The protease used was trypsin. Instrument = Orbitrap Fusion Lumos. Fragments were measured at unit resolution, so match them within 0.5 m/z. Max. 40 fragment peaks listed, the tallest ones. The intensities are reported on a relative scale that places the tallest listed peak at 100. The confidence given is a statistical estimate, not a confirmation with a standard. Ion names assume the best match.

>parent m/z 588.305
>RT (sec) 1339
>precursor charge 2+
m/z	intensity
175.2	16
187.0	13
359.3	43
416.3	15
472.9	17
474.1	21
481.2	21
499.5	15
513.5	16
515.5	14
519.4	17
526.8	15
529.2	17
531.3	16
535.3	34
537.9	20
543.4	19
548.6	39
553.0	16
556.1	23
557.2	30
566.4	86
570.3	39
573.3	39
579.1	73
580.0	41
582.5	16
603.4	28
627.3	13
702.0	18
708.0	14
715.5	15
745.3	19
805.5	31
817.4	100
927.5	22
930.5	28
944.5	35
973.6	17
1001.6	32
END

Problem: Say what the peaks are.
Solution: 175.2 = y1+ +R; 359.3 = y3+ +LA; 603.4 = y5+ +ED; 805.5 = y7+ +SD; 481.2 = y8++ +R; 537.9 = y9++ +I; 573.3 = b5+; 817.4 = b7+ +ED; 930.5 = b8+ +L; 1001.6 = b9+ +A; 944.5 = y8-NH3+; 973.6 = a9+; 579.1 = parent-H2O++

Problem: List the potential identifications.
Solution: TIRSDEDLAR
How sure: 99%

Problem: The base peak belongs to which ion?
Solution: What appears at m/z 817.4 is b7+, namely the first 7 residues (TIRSDED), charge 1+.

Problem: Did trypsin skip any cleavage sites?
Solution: The chain stayed uncut after R3, which makes 1.

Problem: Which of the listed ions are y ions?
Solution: y1, y3, y5, y7, y8 and y9.

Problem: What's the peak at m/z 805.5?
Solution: Ion y7+ is the peak at m/z 805.5: the last 7 residues (SDEDLAR), charge 1+.